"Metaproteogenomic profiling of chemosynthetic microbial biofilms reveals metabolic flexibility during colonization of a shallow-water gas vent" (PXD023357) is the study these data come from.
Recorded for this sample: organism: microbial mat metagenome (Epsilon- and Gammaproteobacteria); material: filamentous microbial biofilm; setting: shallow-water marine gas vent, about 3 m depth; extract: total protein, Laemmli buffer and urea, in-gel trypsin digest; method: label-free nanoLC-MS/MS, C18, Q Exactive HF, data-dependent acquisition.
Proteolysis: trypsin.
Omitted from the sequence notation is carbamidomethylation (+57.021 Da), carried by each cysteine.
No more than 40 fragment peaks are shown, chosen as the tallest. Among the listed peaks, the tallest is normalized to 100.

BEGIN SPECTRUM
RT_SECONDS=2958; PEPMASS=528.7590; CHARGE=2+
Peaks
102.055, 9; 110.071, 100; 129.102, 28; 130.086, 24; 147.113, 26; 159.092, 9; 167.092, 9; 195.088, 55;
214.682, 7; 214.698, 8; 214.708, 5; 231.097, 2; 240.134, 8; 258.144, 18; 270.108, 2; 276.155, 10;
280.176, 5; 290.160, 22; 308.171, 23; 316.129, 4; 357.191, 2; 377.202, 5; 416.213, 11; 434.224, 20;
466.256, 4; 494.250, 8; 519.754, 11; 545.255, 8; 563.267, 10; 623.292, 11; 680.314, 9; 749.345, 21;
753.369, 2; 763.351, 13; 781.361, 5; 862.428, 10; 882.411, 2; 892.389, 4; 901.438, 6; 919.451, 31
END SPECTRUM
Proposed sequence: HGIWEGTEK - confident, 99%
Elemental formula: C47H69N13O15; Monoisotopic mass: 1055.5036 Da; Mass error: -0.2 ppm; Explained intensity: 94%; Cleavages seen: 8 of 8; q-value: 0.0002; Stretches of unproven order: none
Peaks accounted for:
m/z 102.055: immonium E
m/z 110.071: immonium H
m/z 129.102: y1-H2O
m/z 130.086: y1-NH3
m/z 147.113: y1
m/z 159.092: immonium W
m/z 167.092: a2
m/z 195.088: b2
m/z 231.097: int(TE)
m/z 258.144: y2-H2O
m/z 276.155: y2
m/z 280.176: a3
m/z 290.160: b3-H2O
m/z 308.171: b3
m/z 316.129: int(WE)
m/z 357.191: int(GIW)
m/z 377.202: y3
m/z 416.213: y4-H2O
m/z 434.224: y4
m/z 466.256: a4
m/z 494.250: b4
m/z 519.754: p-H2O++
m/z 545.255: y5-H2O
m/z 563.267: y5
m/z 623.292: b5
m/z 680.314: b6
m/z 749.345: y6
m/z 753.369: a7
m/z 763.351: b7-H2O
m/z 781.361: b7
m/z 862.428: y7
m/z 892.389: b8-H2O
m/z 901.438: y8-H2O
m/z 919.451: y8